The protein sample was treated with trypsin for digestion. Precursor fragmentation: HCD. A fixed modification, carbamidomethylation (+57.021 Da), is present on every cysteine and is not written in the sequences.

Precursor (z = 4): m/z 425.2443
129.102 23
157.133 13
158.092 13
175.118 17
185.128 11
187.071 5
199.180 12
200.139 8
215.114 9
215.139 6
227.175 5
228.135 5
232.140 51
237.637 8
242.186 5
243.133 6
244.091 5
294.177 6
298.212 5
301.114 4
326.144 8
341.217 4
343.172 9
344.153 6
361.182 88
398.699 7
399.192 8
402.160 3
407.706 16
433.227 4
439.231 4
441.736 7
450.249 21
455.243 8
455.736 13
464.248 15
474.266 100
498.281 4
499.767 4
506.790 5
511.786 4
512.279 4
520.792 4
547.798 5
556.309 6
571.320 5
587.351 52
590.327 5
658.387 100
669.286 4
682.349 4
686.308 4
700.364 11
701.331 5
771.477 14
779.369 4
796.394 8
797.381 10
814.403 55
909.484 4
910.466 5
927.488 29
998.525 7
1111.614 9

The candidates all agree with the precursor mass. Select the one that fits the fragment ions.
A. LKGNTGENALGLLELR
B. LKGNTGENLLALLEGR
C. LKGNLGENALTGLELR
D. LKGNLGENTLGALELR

B, which is LKGNTGENLLALLEGR.

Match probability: 0.98
Peak labels: 175.12 is y(1), 232.14 is y(2), 361.18 is y(3), 474.27 is y(4), 237.64 is y(4)^2, 587.35 is y(5), 294.18 is y(5)^2, 658.39 is y(6), 771.48 is y(7), 242.19 is b(2), 571.32 is b(6), 700.36 is b(7), 814.40 is b(8), 407.71 is b(8)^2, 927.49 is b(9), 464.25 is b(9)^2, 520.79 is b(10)^2, 1111.61 is b(11), 556.31 is b(11)^2, 158.09 is y(1)-NH3, 215.11 is y(2)-NH3, 343.17 is y(3)-H2O, 344.15 is y(3)-NH3, 682.35 is b(7)-H2O, 796.39 is b(8)-H2O, 797.38 is b(8)-NH3, 398.70 is b(8)-H2O^2, 399.19 is b(8)-NH3^2, 909.48 is b(9)-H2O, 910.47 is b(9)-NH3, 455.24 is b(9)-H2O^2, 455.74 is b(9)-NH3^2, 511.79 is b(10)-H2O^2, 512.28 is b(10)-NH3^2, 547.80 is b(11)-NH3^2, 157.13 is int(LA-CO), 185.13 is int(LA), 187.07 is int(GE), 199.18 is int(LL-CO), 200.14 is int(NL-CO), 215.14 is int(LE-CO), 227.18 is int(LL), 228.14 is int(NL), 243.13 is int(LE), 244.09 is int(EN), 298.21 is int(LLA), 301.11 is int(GEN), 341.22 is int(NLL), 402.16 is int(NTGE)